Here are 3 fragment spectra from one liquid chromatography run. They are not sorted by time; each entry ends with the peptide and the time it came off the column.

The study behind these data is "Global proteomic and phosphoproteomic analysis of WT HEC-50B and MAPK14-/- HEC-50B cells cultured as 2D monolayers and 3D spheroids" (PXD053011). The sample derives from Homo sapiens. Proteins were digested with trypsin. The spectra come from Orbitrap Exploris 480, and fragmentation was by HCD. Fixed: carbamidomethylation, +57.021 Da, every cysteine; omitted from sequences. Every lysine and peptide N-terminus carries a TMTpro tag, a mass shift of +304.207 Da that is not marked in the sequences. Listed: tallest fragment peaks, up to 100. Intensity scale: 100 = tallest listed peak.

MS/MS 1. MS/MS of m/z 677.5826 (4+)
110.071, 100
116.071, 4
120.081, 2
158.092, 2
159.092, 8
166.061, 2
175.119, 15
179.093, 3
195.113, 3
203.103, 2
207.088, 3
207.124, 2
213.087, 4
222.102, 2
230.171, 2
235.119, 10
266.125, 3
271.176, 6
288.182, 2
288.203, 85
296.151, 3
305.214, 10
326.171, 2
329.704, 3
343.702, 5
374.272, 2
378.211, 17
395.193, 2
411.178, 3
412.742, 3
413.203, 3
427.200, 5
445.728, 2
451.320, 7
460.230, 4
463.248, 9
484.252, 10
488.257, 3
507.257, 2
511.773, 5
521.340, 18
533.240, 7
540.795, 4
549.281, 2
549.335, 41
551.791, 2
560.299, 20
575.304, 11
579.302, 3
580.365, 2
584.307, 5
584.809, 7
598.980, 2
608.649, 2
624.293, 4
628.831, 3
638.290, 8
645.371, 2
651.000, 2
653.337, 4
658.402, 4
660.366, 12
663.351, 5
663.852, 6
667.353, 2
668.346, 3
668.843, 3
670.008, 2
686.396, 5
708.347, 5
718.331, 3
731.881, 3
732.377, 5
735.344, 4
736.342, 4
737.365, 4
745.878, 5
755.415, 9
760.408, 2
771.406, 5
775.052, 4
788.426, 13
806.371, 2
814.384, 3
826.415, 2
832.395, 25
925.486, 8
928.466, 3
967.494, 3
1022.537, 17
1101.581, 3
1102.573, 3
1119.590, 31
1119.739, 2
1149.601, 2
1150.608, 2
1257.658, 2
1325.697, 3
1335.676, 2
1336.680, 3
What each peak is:
| m/z | ion |
|---|---|
| 110.071 | imm. H |
| 288.203 | y2 |
| 549.335 | b2 |
| 1119.590 | y10 |
| 560.299 | y10++ |
| 521.340 | a2 |
| 1022.537 | y9 |
| 378.211 | b4-H3PO4++ |
| 175.119 | y1 |
| 788.426 | y7 |
| 660.366 | y6 |
| 305.214 | tag ion |
| 484.252 | b6-H3PO4++ |
| 235.119 | int HP |
| 463.248 | y8++ |
| 755.415 | b4-H3PO4 |
| 925.486 | y8 |
| 159.092 | imm. W |
| 533.240 | b6++ |
| 584.809 | b8-H3PO4++ M+1 |
| 271.176 | y2-NH3 |
| 686.396 | b3 |
| 584.307 | b8-H3PO4++ |
| 511.773 | y9++ |
| 343.702 | b3++ |
| 771.406 | y7-NH3 |
| 427.200 | b4++ |
| 745.878 | b10-H3PO4++ |
| 213.087 | int PD |
| 658.402 | a3 |
| 736.342 | int PDLSWH |
| 540.795 | b7-H3PO4++ |
| 460.230 | int PPHQ |
| 624.293 | b8-H2O++ |
| 266.125 | int HQ |
| 1102.573 | y10-NH3 |
| 1101.581 | y10-H2O |
| 411.178 | int SWH |
| 628.831 | y11++ |
| 967.494 | b6-H3PO4 |
| 195.113 | int PP |
| 413.203 | int PDLS |
| 551.791 | y10-NH3++ |
| 207.124 | int HP-CO |
| 158.092 | y1-NH3 |
| 120.081 | imm. F |
| 374.272 | a1 |
| 326.171 | int PDL |
Assignment: PFHS(ph)PDLSWHPPHQGLSDIR, probability 0.99
Elution time: 59.5 minutes

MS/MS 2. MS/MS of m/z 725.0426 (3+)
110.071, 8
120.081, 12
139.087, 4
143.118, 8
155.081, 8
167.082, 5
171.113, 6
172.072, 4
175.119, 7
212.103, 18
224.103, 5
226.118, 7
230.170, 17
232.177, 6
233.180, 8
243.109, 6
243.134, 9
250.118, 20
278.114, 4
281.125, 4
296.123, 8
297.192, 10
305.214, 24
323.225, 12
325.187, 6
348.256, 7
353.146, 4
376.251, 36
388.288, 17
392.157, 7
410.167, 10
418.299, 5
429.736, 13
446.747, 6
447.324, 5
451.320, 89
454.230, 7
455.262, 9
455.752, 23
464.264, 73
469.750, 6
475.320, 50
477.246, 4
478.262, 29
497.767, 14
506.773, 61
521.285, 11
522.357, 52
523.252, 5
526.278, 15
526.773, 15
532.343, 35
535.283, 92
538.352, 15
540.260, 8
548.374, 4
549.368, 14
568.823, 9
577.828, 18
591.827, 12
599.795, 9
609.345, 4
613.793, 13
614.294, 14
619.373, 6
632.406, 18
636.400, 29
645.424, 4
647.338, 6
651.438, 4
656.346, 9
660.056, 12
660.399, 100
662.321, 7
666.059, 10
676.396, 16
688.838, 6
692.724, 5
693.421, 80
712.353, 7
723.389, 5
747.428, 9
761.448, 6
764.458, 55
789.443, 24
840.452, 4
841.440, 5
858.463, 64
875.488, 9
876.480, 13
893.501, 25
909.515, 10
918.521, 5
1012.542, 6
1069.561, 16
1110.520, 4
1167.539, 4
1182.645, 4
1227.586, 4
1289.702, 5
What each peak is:
| m/z | ion |
|---|---|
| 660.399 | b4 |
| 451.320 | y1 |
| 693.421 | y4 |
| 858.463 | b6-H3PO4 |
| 764.458 | y5 |
| 522.357 | y2 |
| 475.320 | b2 |
| 376.251 | b1 |
| 532.343 | b3 |
| 636.400 | y3 |
| 893.501 | y6 |
| 305.214 | tag ion |
| 789.443 | b5 |
| 632.406 | a4 |
| 212.103 | int PGG |
| 676.396 | y4-NH3 |
| 1069.561 | b9-H3PO4 |
| 876.480 | y6-NH3 |
| 875.488 | y6-H2O |
| 747.428 | y5-NH3 |
| 243.134 | int LE |
| 155.081 | int PG |
| 143.118 | int GL-CO |
| 348.256 | a1 |
| 454.230 | int PGGLE |
| 761.448 | a5 |
| 619.373 | y3-NH3 |
| 325.187 | int PGGL |
| 1012.542 | b8-H3PO4 |
| 243.109 | int AGN |
| 171.113 | int GL |
| 447.324 | a2 |
| 609.345 | y10++ |
| 1167.539 | b9 |
| 172.072 | int GN |
| 1110.520 | b8 |
| 1182.645 | b10-H3PO4 |
Assignment: AVGQES(ph)PGGLEAGNAK, probability 0.99
Elution time: 44.4 minutes

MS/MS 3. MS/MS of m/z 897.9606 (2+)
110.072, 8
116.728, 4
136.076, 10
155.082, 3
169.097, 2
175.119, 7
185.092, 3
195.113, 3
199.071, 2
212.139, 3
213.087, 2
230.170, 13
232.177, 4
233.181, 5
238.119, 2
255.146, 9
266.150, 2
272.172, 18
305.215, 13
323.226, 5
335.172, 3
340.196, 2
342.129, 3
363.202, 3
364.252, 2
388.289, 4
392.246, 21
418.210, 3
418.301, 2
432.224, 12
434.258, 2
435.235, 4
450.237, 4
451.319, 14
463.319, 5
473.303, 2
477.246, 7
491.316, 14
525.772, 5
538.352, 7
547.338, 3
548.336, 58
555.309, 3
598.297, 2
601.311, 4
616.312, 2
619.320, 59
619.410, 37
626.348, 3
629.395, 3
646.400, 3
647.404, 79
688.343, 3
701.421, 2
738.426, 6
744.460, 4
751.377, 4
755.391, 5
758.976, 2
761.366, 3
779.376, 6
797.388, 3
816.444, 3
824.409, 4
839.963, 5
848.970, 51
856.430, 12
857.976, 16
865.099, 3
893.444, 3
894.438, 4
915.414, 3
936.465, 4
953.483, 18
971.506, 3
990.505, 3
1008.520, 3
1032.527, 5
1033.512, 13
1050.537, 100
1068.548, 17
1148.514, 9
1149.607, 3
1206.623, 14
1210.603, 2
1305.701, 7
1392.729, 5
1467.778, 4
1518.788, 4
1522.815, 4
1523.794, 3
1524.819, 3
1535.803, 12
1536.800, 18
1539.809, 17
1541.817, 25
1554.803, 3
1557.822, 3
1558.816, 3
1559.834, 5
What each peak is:
| m/z | ion |
|---|---|
| 1050.537 | y10-H3PO4 |
| 647.404 | b4 |
| 619.320 | y5 |
| 548.336 | b3 |
| 848.970 | p-H3PO4++ |
| 619.410 | a4 |
| 392.246 | b1 |
| 272.172 | y2 |
| 953.483 | y9-H3PO4 |
| 1206.623 | y12-H3PO4 |
| 491.316 | b2 |
| 305.215 | tag ion |
| 856.430 | y8-H3PO4 |
| 136.076 | imm. Y |
| 1148.514 | y10 |
| 255.146 | y2-NH3 |
| 175.119 | y1 |
| 1305.701 | y13-H3PO4 |
| 477.246 | y9-H3PO4++ |
| 463.319 | a2 |
| 525.772 | y10-H3PO4++ |
| 435.235 | y3 |
| 744.460 | b5 |
| 1522.815 | b13-H3PO4 |
| 601.311 | y5-H2O |
| 629.395 | b4-H2O |
| 418.210 | y3-NH3 |
| 1149.607 | y11-H3PO4 |
| 185.092 | int PS |
| 363.202 | int PPPA |
| 688.343 | y6-H3PO4 |
| 195.113 | int PP |
| 473.303 | b2-H2O |
| 364.252 | a1 |
| 169.097 | int PA |
| 266.150 | int PPA |
Assignment: SVGVPPPAS(ph)PSYPR, probability 0.99
Elution time: 45.5 minutes